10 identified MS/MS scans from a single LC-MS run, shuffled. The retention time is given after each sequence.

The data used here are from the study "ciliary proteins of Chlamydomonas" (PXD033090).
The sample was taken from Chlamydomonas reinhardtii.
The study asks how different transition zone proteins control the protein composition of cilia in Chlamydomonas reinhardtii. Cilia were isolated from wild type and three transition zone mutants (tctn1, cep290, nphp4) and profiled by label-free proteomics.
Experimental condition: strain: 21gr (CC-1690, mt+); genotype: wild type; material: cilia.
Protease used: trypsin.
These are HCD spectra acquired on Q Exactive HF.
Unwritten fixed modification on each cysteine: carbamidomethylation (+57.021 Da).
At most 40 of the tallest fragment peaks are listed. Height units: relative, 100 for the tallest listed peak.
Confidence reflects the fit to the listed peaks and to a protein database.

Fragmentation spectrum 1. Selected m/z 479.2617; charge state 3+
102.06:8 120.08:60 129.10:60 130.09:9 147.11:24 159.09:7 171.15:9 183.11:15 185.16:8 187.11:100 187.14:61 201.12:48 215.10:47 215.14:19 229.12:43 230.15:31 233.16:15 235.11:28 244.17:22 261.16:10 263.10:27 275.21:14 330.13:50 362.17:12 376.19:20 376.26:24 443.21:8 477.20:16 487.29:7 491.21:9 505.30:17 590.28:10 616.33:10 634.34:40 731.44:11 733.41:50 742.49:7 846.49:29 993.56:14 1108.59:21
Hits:
- IDVDFLVEETKK - very high, 99%
Peaks accounted for: 147.11 y1 | 275.21 y2 | 376.26 y3 | 505.30 y4 | 634.34 y5 | 733.41 y6 | 846.49 y7 | 993.56 y8 | 1108.59 y9 | 229.12 b2 | 443.21 b4 | 590.28 b5 | 129.10 y1-18 | 130.09 y1-17 | 487.29 y4-18 | 616.33 y5-18 | 201.12 a2 | 187.11 int DV-28 | 215.10 int DV | 230.15 int TK | 233.16 int FL-28 | 235.11 int DF-28 | 261.16 int FL | 263.10 int DF | 330.13 int DVD | 362.17 int VDF | 376.19 int DFL | 477.20 int DVDF | 102.06 imm. E | 120.08 imm. F
Recorded at 108.3 min

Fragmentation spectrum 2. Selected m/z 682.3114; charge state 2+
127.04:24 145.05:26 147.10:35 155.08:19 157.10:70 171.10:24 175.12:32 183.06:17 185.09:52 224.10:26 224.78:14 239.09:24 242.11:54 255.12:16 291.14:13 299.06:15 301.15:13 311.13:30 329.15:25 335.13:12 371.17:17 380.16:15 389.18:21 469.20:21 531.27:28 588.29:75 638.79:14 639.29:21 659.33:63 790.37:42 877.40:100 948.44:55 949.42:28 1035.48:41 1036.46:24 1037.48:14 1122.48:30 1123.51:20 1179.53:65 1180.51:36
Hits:
- SPGSSASMAGPAGMR - very high, 99%
Peaks accounted for: 175.12 y1 | 531.27 y5 | 588.29 y6 | 659.33 y7 | 790.37 y8 | 877.40 y9 | 948.44 y10 | 1035.48 y11 | 1179.53 y13 | 638.79 y14^2 | 185.09 b2 | 242.11 b3 | 329.15 b4 | 224.10 b3-18 | 311.13 b4-18 | 469.20 b6-18 | 157.10 a2 | 301.15 a4 | 155.08 int PG | 639.29 y14^2 isotope
Recorded at 23.2 min

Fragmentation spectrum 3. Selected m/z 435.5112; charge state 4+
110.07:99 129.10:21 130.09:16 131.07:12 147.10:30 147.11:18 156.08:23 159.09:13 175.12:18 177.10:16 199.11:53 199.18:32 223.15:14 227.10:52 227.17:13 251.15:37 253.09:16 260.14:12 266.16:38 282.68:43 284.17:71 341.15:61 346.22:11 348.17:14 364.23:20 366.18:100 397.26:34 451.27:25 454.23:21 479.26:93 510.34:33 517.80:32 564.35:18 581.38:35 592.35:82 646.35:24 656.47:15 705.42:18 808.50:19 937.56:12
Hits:
- LDHLLLPENLALLHK - very high, 99%
Peaks accounted for: 147.11 y1 | 284.17 y2 | 397.26 y3 | 510.34 y4 | 581.38 y5 | 808.50 y7 | 937.56 y8 | 517.80 y9^2 | 366.18 b3 | 479.26 b4 | 592.35 b5 | 705.42 b6 | 129.10 y1-18 | 130.09 y1-17 | 266.16 y2-18 | 564.35 y5-17 | 282.68 y5-17^2 | 348.17 b3-18 | 451.27 a4 | 199.11 int PE-28 | 199.18 int LL-28 | 223.15 int HL-28 | 227.10 int PE | 227.17 int LL | 251.15 int HL | 253.09 int DH | 341.15 int PEN | 364.23 int HLL | 454.23 int LPEN | 110.07 imm. H
Recorded at 113.3 min

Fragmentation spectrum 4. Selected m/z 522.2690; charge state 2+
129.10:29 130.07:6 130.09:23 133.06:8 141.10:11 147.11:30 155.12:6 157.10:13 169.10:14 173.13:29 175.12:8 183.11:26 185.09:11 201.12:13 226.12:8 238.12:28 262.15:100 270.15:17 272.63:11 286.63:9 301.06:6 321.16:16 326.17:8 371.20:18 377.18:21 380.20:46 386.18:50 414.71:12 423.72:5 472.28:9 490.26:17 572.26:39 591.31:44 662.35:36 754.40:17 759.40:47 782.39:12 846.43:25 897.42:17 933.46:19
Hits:
- RNDWPLDK - high, 95%
Peaks accounted for: 147.11 y1 | 472.28 y4 | 386.18 b3 | 572.26 b4 | 286.63 b4^2 | 782.39 b6 | 897.42 b7 | 129.10 y1-18 | 130.09 y1-17 | 754.40 a6 | 326.17 int PLD
Recorded at 22.2 min

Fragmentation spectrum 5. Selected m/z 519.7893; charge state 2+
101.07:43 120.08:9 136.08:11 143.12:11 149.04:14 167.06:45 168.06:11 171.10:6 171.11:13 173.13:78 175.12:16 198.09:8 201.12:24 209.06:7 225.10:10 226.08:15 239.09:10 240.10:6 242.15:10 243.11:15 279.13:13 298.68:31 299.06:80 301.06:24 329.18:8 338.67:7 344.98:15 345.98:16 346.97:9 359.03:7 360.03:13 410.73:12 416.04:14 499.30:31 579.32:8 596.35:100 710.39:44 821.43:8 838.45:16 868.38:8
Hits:
- SLQNPPAGVR - very high, 99%
Peaks accounted for: 175.12 y1 | 499.30 y5 | 596.35 y6 | 298.68 y6^2 | 710.39 y7 | 838.45 y8 | 201.12 b2 | 329.18 b3 | 579.32 y6-17 | 821.43 y8-17 | 173.13 a2 | 242.15 int LQ | 243.11 int QN | 101.07 imm. Q
Recorded at 13.8 min

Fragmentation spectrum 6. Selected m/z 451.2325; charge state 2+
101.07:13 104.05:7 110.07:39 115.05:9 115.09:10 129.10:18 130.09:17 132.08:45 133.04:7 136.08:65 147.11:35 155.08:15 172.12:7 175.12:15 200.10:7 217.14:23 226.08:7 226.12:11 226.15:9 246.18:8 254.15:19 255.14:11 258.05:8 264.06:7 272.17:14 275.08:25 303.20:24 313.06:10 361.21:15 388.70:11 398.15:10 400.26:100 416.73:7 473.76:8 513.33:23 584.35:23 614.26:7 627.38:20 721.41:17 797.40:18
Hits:
- NCNLPGVK - very high, 99%
Peaks accounted for: 147.11 y1 | 246.18 y2 | 303.20 y3 | 400.26 y4 | 627.38 y6 | 275.08 b2 | 129.10 y1-18 | 130.09 y1-17 | 258.05 b2-17 | 254.15 int PGV | 133.04 imm. C(cam)
Recorded at 14.0 min

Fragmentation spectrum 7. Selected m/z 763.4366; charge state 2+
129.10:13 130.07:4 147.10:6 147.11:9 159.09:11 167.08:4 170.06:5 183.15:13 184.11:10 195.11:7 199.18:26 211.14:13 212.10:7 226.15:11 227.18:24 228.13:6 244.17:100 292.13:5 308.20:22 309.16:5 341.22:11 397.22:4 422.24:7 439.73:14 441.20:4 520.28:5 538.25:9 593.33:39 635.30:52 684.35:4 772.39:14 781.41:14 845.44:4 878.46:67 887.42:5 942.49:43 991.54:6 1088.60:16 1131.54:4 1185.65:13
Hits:
- LLNPPLPPPVEDPK - very high, 99%
Peaks accounted for: 147.11 y1 | 244.17 y2 | 684.35 y6 | 781.41 y7 | 878.46 y8 | 439.73 y8^2 | 991.54 y9 | 1088.60 y10 | 1185.65 y11 | 593.33 y11^2 | 227.18 b2 | 341.22 b3 | 129.10 y1-18 | 226.15 y2-18 | 199.18 a2 | 183.15 int PL-28 | 184.11 int NP-28 | 195.11 int PP | 211.14 int PL | 212.10 int NP | 228.13 int LN | 308.20 int PPL | 309.16 int NPP | 422.24 int LNPP | 441.20 int PVED | 520.28 int PPPVE | 538.25 int PPVED | 635.30 int PPPVED
Recorded at 109.8 min

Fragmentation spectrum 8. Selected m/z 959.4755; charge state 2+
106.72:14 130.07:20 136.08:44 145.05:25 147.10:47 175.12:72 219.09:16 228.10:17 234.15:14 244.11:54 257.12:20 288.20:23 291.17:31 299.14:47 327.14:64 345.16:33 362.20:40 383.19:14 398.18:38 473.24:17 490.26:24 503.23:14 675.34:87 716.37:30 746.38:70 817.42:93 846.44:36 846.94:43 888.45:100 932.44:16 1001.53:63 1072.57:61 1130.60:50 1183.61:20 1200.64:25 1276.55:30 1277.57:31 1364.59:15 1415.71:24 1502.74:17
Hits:
- GWTASSQQALAAAGQQAGSK - very high, 99%
Peaks accounted for: 234.15 y2 | 291.17 y3 | 362.20 y4 | 490.26 y5 | 675.34 y7 | 746.38 y8 | 817.42 y9 | 888.45 y10 | 1001.53 y11 | 1072.57 y12 | 1200.64 y13 | 1502.74 y16 | 244.11 b2 | 345.16 b3 | 503.23 b5 | 473.24 y5-17 | 1183.61 y13-17 | 398.18 b4-18 | 257.12 int QQ
Recorded at 72.8 min

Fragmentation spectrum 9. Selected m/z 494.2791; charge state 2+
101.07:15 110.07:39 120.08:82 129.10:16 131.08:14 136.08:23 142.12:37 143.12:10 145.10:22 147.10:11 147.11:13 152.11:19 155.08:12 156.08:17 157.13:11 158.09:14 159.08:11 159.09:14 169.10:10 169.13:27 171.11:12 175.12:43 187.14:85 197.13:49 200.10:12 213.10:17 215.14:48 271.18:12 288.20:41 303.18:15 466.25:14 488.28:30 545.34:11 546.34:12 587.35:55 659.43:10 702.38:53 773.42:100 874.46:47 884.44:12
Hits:
- LTADVAELR - very high, 99%
Peaks accounted for: 175.12 y1 | 288.20 y2 | 488.28 y4 | 587.35 y5 | 702.38 y6 | 773.42 y7 | 874.46 y8 | 215.14 b2 | 158.09 y1-17 | 271.18 y2-17 | 197.13 b2-18 | 187.14 a2 | 143.12 int VA-28 | 171.11 int VA
Recorded at 53.2 min

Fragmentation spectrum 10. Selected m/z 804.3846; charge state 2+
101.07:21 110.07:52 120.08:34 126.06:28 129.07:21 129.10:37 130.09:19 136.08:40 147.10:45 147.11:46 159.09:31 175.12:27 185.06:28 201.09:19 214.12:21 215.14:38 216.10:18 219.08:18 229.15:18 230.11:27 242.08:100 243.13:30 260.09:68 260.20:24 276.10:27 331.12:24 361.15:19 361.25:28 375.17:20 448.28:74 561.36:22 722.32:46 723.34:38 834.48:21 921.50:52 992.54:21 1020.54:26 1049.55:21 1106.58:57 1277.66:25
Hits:
- DSGAGNGGASSWLSTLK - very high, 99%
Peaks accounted for: 147.11 y1 | 260.20 y2 | 361.25 y3 | 448.28 y4 | 561.36 y5 | 834.48 y7 | 921.50 y8 | 992.54 y9 | 1049.55 y10 | 1106.58 y11 | 1277.66 y13 | 260.09 b3 | 331.12 b4 | 129.10 y1-18 | 130.09 y1-17 | 185.06 b2-18 | 242.08 b3-18 | 101.07 int GA-28 | 129.07 int GA | 215.14 int TL | 216.10 int SGA | 361.15 int SSW | 159.09 imm. W
Recorded at 108.0 min